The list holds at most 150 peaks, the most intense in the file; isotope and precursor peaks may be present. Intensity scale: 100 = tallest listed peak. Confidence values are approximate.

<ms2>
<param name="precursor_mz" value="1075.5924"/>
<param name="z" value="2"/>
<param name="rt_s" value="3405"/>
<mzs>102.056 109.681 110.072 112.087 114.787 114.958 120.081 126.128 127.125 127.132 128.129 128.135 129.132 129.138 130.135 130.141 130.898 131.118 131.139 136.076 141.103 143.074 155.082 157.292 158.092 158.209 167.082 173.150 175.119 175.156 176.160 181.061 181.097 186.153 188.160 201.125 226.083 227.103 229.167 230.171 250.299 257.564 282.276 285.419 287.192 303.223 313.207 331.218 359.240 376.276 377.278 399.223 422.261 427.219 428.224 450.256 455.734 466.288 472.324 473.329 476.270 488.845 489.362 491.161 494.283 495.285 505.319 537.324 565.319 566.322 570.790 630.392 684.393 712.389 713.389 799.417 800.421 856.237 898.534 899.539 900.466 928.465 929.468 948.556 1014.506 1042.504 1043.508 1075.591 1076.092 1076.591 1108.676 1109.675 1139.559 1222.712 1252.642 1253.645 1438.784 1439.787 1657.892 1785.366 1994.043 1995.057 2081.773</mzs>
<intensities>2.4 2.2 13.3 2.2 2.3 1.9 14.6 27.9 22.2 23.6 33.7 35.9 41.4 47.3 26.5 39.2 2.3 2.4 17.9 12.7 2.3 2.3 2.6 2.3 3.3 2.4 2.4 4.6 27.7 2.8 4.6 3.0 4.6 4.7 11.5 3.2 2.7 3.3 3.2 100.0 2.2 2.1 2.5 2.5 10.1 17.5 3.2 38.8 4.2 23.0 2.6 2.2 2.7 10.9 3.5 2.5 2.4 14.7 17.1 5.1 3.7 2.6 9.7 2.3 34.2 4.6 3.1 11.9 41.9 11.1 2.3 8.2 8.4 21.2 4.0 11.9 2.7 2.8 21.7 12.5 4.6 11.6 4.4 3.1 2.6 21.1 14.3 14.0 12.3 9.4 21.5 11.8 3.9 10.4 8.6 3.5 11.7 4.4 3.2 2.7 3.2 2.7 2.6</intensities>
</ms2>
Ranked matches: {"[TMT6plex]-TYAFSENPLPTVEIAIR": "confident"}
Mods: a TMT 6/10/11-plex tag on the N-terminus
Calculated mass: 2149.1622 Da
Share of listed intensity explained: 83%
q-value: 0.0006
Source protein: SWI/SNF-related matrix-associated actin-dependent regulator of chromatin subfamily B member 1 (Smarcb1, Q9Z0H3)
Location: 325-341
Precursor neutral mass: 2149.170 Da
Peak assignments:
175.119 → y1
359.240 → y3
472.324 → y4
898.534 → y8
1108.676 → y10
1222.712 → y11
1438.784 → y13
331.218 → b1
494.283 → b2
565.319 → b3
712.389 → b4
799.417 → b5
928.465 → b6
1042.504 → b7
1139.559 → b8
1252.642 → b9
158.092 → y1-NH3
476.270 → b2-H2O
303.223 → a1
466.288 → a2
537.324 → a3
684.393 → a4
900.466 → a6
1014.506 → a7
1075.591 → precursor²⁺
201.125 → internal TV
427.219 → internal PTVE
102.056 → immonium E
112.087 → immonium R-NH3
120.081 → immonium F
136.076 → immonium Y
230.171 → cleaved tag
126.128 → reporter
127.125 → reporter
127.132 → reporter
128.129 → reporter
128.135 → reporter
129.132 → reporter
129.138 → reporter
130.135 → reporter
130.141 → reporter
131.139 → reporter
428.224 → internal PTVE M+1
473.329 → y4 M+1
495.285 → b2 M+1
566.322 → b3 M+1
713.389 → b4 M+1
800.421 → b5 M+1
899.539 → y8 M+1
929.468 → b6 M+1
1043.508 → b7 M+1
1076.092 → precursor²⁺ M+1
1076.591 → precursor²⁺ M+2
1109.675 → y10 M+1
1253.645 → b9 M+1
1439.787 → y13 M+1

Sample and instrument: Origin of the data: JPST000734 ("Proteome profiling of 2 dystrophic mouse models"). Source species: Mus musculus. The sample: strain: C57BL/6 background; material: tibialis anterior muscle; health: mixed: healthy and Duchenne muscular dystrophy models; multiplexed genotypes: wild type, mdx, mdx52 (3 mice each); fraction: IEF fraction 48. The enzyme used for digestion was trypsin. Spectra were recorded on Q Exactive using HCD fragmentation.